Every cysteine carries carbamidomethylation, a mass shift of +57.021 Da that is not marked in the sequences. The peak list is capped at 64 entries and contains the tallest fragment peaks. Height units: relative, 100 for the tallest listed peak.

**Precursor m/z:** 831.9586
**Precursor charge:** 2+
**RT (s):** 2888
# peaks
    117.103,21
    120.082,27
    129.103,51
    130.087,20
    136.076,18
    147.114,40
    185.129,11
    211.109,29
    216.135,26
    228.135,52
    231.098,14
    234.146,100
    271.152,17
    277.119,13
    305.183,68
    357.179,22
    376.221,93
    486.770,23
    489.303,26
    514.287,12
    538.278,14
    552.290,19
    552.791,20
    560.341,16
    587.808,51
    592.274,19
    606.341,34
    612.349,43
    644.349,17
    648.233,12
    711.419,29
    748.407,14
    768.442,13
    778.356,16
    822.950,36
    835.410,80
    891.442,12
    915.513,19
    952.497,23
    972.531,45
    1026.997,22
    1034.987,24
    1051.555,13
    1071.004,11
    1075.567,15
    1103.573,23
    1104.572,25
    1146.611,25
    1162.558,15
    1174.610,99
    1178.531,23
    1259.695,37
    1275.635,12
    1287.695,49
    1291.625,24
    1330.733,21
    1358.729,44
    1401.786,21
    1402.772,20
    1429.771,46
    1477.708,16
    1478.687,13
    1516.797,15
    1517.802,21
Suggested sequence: GGRVLEVGFGMAIAASK
Confidence: 0.99
Formula: C73H123N21O21S
Theoretical neutral mass: 1661.8923 Da
Protein match: Guanidinoacetate N-methyltransferase (GAMT, Q14353)
Measured neutral mass: 1661.903 Da
Identified fragments: immonium F (120.082) | y1-18 (129.103) | y1-17 (130.087) | y1 (147.114) | AI internal (185.129) | y2-18 (216.135) | y2 (234.146) | b3 (271.152) | y3 (305.183) | y4 (376.221) | b10^2 (486.770) | y5 (489.303) | b11^2 (552.290) | b11^2 M+1 (552.791) | y6 (560.341) | b12^2 (587.808) | b6 (612.349) | b13^2 (644.349) | b7 (711.419) | y8 (748.407) | b8 (768.442) | parent-18^2 (822.950) | b9 (915.513) | y10 (952.497) | b10 (972.531) | b11 (1103.573) | b11 M+1 (1104.572) | a12 (1146.611) | b12 (1174.610) | a13 (1259.695) | b13 (1287.695) | a14 (1330.733) | b14 (1358.729) | b15 (1429.771) | b16 (1516.797) | b16 M+1 (1517.802)

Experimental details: The sample under study is from Homo sapiens. Enzyme used for proteolysis: trypsin. How were the ions fragmented? By HCD.